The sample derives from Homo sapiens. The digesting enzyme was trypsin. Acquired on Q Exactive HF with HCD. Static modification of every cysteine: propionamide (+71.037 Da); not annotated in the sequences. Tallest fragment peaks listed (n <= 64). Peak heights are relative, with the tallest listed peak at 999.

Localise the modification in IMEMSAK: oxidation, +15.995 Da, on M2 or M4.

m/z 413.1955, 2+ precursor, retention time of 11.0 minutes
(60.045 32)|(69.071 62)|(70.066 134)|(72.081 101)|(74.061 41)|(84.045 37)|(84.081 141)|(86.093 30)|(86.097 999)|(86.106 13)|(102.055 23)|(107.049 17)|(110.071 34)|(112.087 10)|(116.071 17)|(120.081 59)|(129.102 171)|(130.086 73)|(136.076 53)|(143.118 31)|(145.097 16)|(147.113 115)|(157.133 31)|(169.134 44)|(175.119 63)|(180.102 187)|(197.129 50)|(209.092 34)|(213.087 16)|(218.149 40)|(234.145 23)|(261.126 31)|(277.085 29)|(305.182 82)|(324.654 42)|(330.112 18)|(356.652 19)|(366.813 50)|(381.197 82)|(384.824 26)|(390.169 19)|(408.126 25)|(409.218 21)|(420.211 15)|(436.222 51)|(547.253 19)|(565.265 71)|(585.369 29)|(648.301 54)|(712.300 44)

The site is M2, and the peptide is written IM(ox)EMSAK. What is seen for b2 at 261.126, y4 at 436.222 and y5 at 565.265 fits M2 and does not fit M4.

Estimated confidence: confident
Assigned peaks: [(60.045, "immonium S"), (84.045, "immonium E-H2O"), (84.081, "immonium K-NH3"), (86.097, "immonium L/I"), (102.055, "immonium E"), (129.102, "y1-H2O"), (130.086, "y1-NH3"), (147.113, "y1"), (197.129, "b2-CH4SO"), (218.149, "y2"), (261.126, "b2"), (277.085, "M(ox)E internal"), (305.182, "y3"), (324.654, "y6-CH4SO 2+"), (356.652, "y6 2+"), (381.197, "parent-CH4SO 2+"), (390.169, "b3"), (408.126, "M(ox)EM internal"), (436.222, "y4"), (547.253, "y5-H2O"), (565.265, "y5"), (648.301, "y6-CH4SO"), (712.300, "y6")]